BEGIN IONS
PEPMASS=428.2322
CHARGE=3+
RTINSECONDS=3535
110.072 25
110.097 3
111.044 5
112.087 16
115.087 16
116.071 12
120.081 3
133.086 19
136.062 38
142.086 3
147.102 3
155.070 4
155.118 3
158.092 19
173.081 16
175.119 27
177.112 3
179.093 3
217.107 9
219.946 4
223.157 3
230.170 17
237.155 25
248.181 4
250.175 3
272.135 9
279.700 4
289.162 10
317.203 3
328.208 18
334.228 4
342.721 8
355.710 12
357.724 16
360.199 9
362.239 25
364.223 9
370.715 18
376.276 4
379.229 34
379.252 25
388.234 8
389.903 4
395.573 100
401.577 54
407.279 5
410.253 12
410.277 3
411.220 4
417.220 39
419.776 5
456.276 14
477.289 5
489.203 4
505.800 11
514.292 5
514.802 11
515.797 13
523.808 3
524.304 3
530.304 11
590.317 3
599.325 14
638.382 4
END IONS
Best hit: (+229.16)-SRLS(+79.97)LGAGGR [99%]
Molecular formula: C47[13C]4H93N17[15N]O18P; Calculated monoisotopic mass: 1281.6757 Da; Explained intensity: 42%; Backbone bonds with an ion: 7 of 9; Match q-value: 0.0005; Protein match: Transmembrane protein 151A (Tmem151a, Q6GQT5)
Peak identities:
ion	m/z
precursor-H3PO4+++	395.573
y5	417.220
y1	175.119
b2++	237.155
y1-NH3	158.092
b4-H3PO4++	328.208
cleaved tag	230.170
imm. R-NH3	112.087
b2-NH3	456.276
y7-H3PO4	599.325
y6	530.304
b9-H3PO4++	505.800
y3	289.162
y4	360.199
y3-NH3	272.135
b8-H3PO4++	477.289
b1	317.203

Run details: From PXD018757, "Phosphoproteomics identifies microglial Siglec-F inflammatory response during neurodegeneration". Organism: Mus musculus. Recorded for this sample: method: TMT labelled, phosphopeptide enrichment, LC-MS/MS. Proteolysis: trypsin. Peptide fragmentation: HCD.